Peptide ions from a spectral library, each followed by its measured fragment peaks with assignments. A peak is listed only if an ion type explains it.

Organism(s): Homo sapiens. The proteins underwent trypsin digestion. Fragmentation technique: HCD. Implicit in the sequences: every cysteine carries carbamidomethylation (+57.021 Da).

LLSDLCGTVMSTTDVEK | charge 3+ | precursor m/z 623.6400
102.0559 15 immonium E
104.0537 45 immonium M
129.1030 24 y1-H2O
130.0868 13 y1-NH3
133.0436 14 immonium C(cam)
147.1133 29 y1
173.1293 19 int. LS-CO
199.1813 100 a2
201.1249 15 int. LS
227.1764 45 b2
258.1457 15 y2-H2O
276.1568 14 y2
316.1517 17 int. LSD
375.2267 17 y3
429.2346 11 b4
490.2565 12 y4
591.3013 23 y5
692.3500 27 y6
779.3814 87 y7
842.4088 25 b8-H2O
910.4236 64 y8
941.4803 11 b9-H2O
1009.4946 11 y9
How sure: near certain, 99%